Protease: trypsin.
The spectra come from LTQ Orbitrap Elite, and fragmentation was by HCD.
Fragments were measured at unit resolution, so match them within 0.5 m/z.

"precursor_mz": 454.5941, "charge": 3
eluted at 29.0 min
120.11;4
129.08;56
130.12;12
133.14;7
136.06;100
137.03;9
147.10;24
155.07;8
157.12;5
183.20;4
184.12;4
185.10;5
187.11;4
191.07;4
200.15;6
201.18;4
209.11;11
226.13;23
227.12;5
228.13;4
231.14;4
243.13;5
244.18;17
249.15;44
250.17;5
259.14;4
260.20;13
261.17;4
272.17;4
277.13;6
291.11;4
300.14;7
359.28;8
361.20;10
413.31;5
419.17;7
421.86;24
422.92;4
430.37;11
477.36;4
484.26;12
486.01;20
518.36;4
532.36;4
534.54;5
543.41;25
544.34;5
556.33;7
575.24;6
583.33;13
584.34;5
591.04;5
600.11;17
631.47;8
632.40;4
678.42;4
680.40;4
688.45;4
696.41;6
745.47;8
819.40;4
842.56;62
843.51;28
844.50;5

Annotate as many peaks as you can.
[(147.10, "y1"), (260.20, "y2"), (359.28, "y3"), (430.37, "y4"), (543.41, "y5"), (745.47, "y7"), (842.56, "y8"), (421.86, "y8^2"), (486.01, "y9^2"), (600.11, "y11^2"), (277.13, "b2"), (819.40, "b7"), (129.08, "y1-18"), (259.14, "b2-18"), (249.15, "a2"), (136.06, "imm Y"), (544.34, "y5 13C"), (843.51, "y8 13C")]

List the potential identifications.
YIDKPSDLAVIK [secure, 99%]

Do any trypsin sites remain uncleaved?
It has none.

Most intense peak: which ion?
The ion at m/z 136.06 is imm Y, corresponding to the immonium ion of tyrosine.